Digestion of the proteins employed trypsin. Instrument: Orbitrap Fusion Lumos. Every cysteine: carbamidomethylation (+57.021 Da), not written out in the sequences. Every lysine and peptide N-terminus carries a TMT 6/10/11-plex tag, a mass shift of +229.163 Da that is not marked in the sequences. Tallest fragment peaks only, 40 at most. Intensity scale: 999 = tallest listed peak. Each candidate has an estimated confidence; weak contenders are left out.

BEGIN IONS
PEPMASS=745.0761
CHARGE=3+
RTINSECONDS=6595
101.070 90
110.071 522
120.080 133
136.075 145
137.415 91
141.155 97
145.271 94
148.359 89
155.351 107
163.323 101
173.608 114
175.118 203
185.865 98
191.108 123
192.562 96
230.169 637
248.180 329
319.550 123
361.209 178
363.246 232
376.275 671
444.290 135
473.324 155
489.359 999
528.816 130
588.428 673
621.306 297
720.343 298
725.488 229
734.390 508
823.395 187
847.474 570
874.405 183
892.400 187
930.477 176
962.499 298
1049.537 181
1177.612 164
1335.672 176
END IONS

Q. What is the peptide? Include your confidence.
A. DEFLIN[+0.9840]SQTTEHVIK [almost certain, 98%]

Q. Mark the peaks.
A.
  101.070 imm(Q)
  110.071 imm(H)
  120.080 imm(F)
  230.169 whole tag
  363.246 y4++
  376.275 y1
  489.359 y2
  528.816 y7++
  588.428 y3
  621.306 b3
  725.488 y4
  734.390 b4
  823.395 b12++
  847.474 b5
  962.499 b6
  1049.537 b7